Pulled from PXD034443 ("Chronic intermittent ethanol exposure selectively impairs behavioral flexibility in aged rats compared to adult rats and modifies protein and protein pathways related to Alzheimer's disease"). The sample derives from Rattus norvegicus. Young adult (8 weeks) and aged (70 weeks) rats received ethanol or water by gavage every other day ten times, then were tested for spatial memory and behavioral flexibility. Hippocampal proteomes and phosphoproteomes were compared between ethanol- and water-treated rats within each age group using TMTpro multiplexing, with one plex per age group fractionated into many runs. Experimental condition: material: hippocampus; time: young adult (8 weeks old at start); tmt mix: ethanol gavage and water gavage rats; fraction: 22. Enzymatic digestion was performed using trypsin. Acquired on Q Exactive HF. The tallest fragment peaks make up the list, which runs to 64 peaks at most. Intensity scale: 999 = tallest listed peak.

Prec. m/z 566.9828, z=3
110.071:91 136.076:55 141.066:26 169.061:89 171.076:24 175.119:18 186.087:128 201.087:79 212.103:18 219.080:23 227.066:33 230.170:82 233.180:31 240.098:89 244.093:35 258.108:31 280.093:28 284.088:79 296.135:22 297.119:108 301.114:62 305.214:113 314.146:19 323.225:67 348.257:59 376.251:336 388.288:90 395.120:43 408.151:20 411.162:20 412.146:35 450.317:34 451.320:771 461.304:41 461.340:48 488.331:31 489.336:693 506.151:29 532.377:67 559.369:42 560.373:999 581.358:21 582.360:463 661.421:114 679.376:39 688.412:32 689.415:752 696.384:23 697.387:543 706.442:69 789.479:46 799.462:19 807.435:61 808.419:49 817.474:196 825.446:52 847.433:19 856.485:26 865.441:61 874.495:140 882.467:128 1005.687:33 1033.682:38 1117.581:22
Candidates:
1. [TMTpro]-ALAEQGQDMK[TMTpro] [99%]
Calculated mass: 1697.9268 Da; Intensity explained: 82%; Bonds covered: 9 of 9; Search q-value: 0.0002; Source protein: Janus kinase and microtubule interacting protein 3 (Jakmip3, D3ZXX4); Precursor neutral mass: 1697.927 Da
Ions assigned:
110.071 91 ?
136.076 55 ?
141.066 26 ?
169.061 89 ?
171.076 24 ?
175.119 18 ?
186.087 128 QG internal
201.087 79 AE internal
212.103 18 ?
219.080 23 ?
227.066 33 ?
230.170 82 ?
233.180 31 ?
240.098 89 EQ-H2O internal
244.093 35 QD internal
258.108 31 EQ internal
280.093 28 ?
284.088 79 ?
296.135 22 ?
297.119 108 ?
301.114 62 GQD internal
305.214 113 tag ion
314.146 19 QGQ internal
323.225 67 ?
348.257 59 a1
376.251 336 b1
388.288 90 ?
395.120 43 ?
408.151 20 ?
411.162 20 ?
412.146 35 ?
450.317 34 ?
451.320 771 y1
461.304 41 ?
461.340 48 a2
488.331 31 ?
489.336 693 b2
506.151 29 ?
532.377 67 a3
559.369 42 ?
560.373 999 b3
581.358 21 ?
582.360 463 y2
661.421 114 a4
679.376 39 y3-H2O
688.412 32 ?
689.415 752 b4
696.384 23 ?
697.387 543 y3
706.442 69 ?
789.479 46 a5
799.462 19 b5-H2O
807.435 61 y4-H2O
808.419 49 y4-NH3
817.474 196 b5
825.446 52 y4
847.433 19 ?
856.485 26 b6-H2O
865.441 61 y5-NH3
874.495 140 b6
882.467 128 y5
1005.687 33 ?
1033.682 38 ?
1117.581 22 b8